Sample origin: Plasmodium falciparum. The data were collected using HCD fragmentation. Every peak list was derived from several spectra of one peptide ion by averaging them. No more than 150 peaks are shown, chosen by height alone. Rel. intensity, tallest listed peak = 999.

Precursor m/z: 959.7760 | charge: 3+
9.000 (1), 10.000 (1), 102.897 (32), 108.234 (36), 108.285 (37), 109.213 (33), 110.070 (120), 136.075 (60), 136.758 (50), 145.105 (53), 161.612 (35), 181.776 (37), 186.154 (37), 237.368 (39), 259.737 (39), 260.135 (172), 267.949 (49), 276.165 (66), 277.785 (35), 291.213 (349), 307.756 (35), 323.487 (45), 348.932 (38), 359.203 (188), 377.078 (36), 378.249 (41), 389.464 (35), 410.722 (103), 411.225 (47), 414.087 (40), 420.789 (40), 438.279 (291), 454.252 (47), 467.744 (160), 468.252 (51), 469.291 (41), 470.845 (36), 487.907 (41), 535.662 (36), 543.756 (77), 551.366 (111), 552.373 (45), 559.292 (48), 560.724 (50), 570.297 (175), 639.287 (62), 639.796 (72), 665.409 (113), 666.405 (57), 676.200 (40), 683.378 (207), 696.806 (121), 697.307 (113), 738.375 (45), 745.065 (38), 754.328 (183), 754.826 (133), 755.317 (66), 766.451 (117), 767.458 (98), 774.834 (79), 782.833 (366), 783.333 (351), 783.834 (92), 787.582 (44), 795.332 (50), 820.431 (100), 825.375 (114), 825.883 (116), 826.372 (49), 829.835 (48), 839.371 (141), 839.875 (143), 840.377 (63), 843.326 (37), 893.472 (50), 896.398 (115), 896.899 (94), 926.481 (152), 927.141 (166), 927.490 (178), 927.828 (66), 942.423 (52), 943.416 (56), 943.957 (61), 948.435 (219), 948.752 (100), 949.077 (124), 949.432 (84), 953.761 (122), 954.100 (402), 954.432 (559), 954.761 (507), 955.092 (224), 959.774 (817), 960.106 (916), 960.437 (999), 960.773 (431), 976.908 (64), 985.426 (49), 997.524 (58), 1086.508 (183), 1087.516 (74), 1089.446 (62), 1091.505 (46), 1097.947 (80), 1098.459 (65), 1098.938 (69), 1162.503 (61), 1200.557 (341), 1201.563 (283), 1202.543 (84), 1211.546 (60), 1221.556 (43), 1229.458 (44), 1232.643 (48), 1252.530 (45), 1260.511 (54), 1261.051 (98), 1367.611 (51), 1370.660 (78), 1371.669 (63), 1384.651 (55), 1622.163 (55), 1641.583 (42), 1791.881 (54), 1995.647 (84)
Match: [iTRAQ4plex]-DVPNIHNNNDDDGINC[Carbamidomethyl]C[Carbamidomethyl]TNLFK[iTRAQ4plex]
Reliability: 99%
PTMs: an iTRAQ 4-plex tag on the N-terminus, carbamidomethylation on C16, carbamidomethylation on C17 and an iTRAQ 4-plex tag on K22
Share of listed intensity explained: 75%
Bonds covered: 19 of 21
Protein: Phosphatidylinositol 4-phosphate 5-kinase (PIP5K, Q8I239)
Taxon: Plasmodium falciparum
Order not fixed by the main ion series: N8-D10
Peak assignments: {"110.07": "immonium H", "145.11": "tag ion", "260.14": "b1", "291.21": "y1", "359.20": "b2", "410.72": "b6++", "411.23": "b6++ isotope", "438.28": "y2", "467.74": "b7++", "468.25": "b7++ isotope", "543.76": "y7++", "551.37": "y3", "552.37": "y3 isotope", "570.30": "b4", "639.29": "b10++", "639.80": "b10++ isotope", "665.41": "y4", "666.41": "y4 isotope", "683.38": "b5", "696.81": "b11++", "697.31": "b11++ isotope", "754.33": "b12++", "754.83": "b12++ isotope", "755.32": "b12++ 2nd isotope", "766.45": "y5", "767.46": "y5 isotope", "782.83": "b13++", "783.33": "b13++ isotope", "783.83": "b13++ 2nd isotope", "820.43": "b6", "839.37": "b14++", "839.88": "b14++ isotope", "840.38": "y20+++", "896.40": "b15++", "896.90": "b15++ isotope", "926.48": "y6", "927.49": "y6 isotope", "953.76": "parent-H2O+++", "954.10": "parent-NH3+++", "954.43": "parent-NH3+++ isotope", "954.76": "parent-NH3+++ 2nd isotope", "955.09": "parent-NH3+++ 3rd isotope", "959.77": "parent+++", "960.11": "parent+++ isotope", "960.44": "parent+++ 2nd isotope", "960.77": "parent+++ 3rd isotope", "1086.51": "y7", "1087.52": "y7 isotope", "1089.45": "y17-NH3++", "1097.95": "y17++", "1098.46": "y17++ isotope", "1200.56": "y8", "1201.56": "y8 isotope", "1202.54": "y19-H2O++", "1211.55": "y19++", "1370.66": "y10", "1371.67": "y10 isotope"}